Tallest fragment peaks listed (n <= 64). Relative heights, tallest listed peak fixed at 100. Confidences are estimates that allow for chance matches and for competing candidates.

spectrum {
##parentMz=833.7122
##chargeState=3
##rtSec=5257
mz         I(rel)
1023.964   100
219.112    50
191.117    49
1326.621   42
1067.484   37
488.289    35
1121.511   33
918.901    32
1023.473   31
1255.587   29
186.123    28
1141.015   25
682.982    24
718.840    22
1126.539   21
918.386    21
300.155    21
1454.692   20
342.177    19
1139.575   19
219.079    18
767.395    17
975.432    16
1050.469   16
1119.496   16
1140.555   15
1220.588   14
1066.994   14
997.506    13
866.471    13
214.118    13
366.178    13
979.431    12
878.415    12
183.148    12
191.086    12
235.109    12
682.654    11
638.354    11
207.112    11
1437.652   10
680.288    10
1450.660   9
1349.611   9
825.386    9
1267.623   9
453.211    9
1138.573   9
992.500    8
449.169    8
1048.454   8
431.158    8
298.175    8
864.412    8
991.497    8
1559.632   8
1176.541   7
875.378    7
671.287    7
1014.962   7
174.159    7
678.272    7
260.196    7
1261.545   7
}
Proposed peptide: FAFSPLSEEDEEDEQ(deam)KEPMLK
Certainty: fair
Neutral mass: 2498.115 Da
Explained peaks: y17 2+ = 1023.96, b2 = 219.11, a2 = 191.12, y18 2+ = 1067.48, y4 = 488.29, y15 2+ = 918.90, y19 2+ = 1141.02, y16 2+ = 975.43, b3 = 366.18, b4 = 453.21, internal-SPL = 298.18, y20 2+ = 1176.54, y14 2+ = 875.38, internal-PLSEED = 671.29, y17-H2O 2+ = 1014.96, y2 = 260.20

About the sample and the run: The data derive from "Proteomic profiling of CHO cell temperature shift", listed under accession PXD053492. Taxonomy: Cricetulus griseus. Experimental condition: strain: CHO-K1 (monoclonal antibody producing); material: cells; medium: SFM-II; treatment: 37 °C (no shift). Digestion enzyme: trypsin. Tandem mass spectra were obtained on Orbitrap Eclipse by means of HCD fragmentation.